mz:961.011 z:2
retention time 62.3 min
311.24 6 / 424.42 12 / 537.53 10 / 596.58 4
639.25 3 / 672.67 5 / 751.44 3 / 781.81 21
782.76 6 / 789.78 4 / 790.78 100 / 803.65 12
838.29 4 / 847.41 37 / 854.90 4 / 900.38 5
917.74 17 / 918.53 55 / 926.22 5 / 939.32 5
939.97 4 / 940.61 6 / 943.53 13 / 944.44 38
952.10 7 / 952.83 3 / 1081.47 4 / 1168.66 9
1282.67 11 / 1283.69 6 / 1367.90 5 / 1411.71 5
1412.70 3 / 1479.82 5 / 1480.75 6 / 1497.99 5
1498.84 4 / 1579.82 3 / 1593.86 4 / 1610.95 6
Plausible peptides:
  IDLPAENSNSETIIITGK[+6.0201] | 0.99
Modified residues: a heavy SILAC label on K18; Chemical formula: C76[13C]6H139N21O31; Share of listed intensity explained: 58%; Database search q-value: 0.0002; Organism: Mus musculus; Precursor neutral mass: 1920.007 Da
Ions assigned:
311.24 6 [y3] / 424.42 12 [y4] / 537.53 10 [y5] / 596.58 4 [?]
639.25 3 [b6] / 672.67 5 [?] / 751.44 3 [y7] / 781.81 21 [y15-H2O^2]
782.76 6 [?] / 789.78 4 [?] / 790.78 100 [y15^2] / 803.65 12 [?]
838.29 4 [?] / 847.41 37 [y16^2] / 854.90 4 [?] / 900.38 5 [?]
917.74 17 [?] / 918.53 55 [?] / 926.22 5 [?] / 939.32 5 [?]
939.97 4 [?] / 940.61 6 [?] / 943.53 13 [?] / 944.44 38 [?]
952.10 7 [p-H2O^2] / 952.83 3 [?] / 1081.47 4 [?] / 1168.66 9 [y11]
1282.67 11 [y12] / 1283.69 6 [y12 M+1] / 1367.90 5 [b13-NH3] / 1411.71 5 [y13]
1412.70 3 [y13 M+1] / 1479.82 5 [b14-H2O] / 1480.75 6 [b14-NH3] / 1497.99 5 [b14]
1498.84 4 [b14 M+1] / 1579.82 3 [y15] / 1593.86 4 [b15-NH3] / 1610.95 6 [b15]

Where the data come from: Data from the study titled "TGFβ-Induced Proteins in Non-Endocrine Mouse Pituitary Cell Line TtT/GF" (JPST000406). This one is from Mus musculus. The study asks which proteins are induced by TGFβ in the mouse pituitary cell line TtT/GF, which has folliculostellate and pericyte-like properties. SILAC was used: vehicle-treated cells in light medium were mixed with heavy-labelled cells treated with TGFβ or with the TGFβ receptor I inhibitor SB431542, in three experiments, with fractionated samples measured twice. Sample details: strain: TtT/GF; material: cultured cells; silac mix: vehicle (light) and TGFβ (heavy); fraction: fraction 2. Digest: trypsin. The data come from LTQ Orbitrap. The fragment scans are low resolution (about ±0.5 m/z).